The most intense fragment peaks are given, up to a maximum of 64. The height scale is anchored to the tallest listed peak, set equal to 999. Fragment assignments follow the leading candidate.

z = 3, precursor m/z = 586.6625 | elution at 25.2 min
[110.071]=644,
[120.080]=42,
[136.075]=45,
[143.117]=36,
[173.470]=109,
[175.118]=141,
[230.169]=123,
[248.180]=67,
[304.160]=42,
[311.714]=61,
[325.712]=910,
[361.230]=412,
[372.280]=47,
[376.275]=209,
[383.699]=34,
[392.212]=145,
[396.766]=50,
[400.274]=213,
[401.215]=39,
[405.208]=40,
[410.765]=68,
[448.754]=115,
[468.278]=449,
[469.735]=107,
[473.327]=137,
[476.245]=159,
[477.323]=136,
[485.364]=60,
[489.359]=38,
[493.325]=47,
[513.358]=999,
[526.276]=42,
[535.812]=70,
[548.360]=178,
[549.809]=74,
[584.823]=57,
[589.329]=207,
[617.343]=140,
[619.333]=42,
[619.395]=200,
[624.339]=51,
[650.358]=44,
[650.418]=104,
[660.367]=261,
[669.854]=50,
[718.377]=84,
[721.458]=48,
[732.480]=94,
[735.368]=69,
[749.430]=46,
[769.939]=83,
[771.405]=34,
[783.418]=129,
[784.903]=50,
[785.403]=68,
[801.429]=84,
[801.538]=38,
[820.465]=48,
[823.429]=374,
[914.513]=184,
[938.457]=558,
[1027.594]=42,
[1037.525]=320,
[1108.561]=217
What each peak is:
- y(1), 175.118
- y(2), 304.160
- y(3), 405.208
- y(4), 476.245
- y(5), 589.329
- y(6), 660.367
- y(7), 823.429
- y(8), 938.457
- y(8)++, 469.735
- y(9), 1037.525
- y(10), 1108.561
- b(2), 400.274
- b(3), 513.358
- b(4), 650.418
- b(4)++, 325.712
- b(5), 721.458
- b(5)++, 361.230
- b(6)++, 410.765
- b(7)++, 468.278
- b(8)++, 549.809
- a(2), 372.280
- a(3), 485.364
- imm H, 110.071
- imm Y, 136.075
- tag ion, 230.169
Best hit: [TMT6plex]-GIIHAVDYAIATER
Estimated confidence: 99%
Elemental formula: C76[13C]4H129N20[15N]O23
Mass error: -1.0 ppm
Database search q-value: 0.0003
Protein: non-specific serine/threonine protein kinase (CTHT_0053150, G0SDV7)
Protein's organism: Chaetomium thermophilum
Residues whose order the peaks leave open: G1-I2

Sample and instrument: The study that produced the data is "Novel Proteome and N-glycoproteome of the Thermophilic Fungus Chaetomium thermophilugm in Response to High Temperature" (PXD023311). Species: Thermochaetoides thermophila. Sample details: strain: CGMCC 3.17990; material: mycelium; medium: CCM medium; time: 3 days growth; temperature: 30, 50 and 55 °C mixed in one TMT set; fraction: 6. Cleavage enzyme: trypsin. Data were collected with HCD fragmentation on Q Exactive Plus.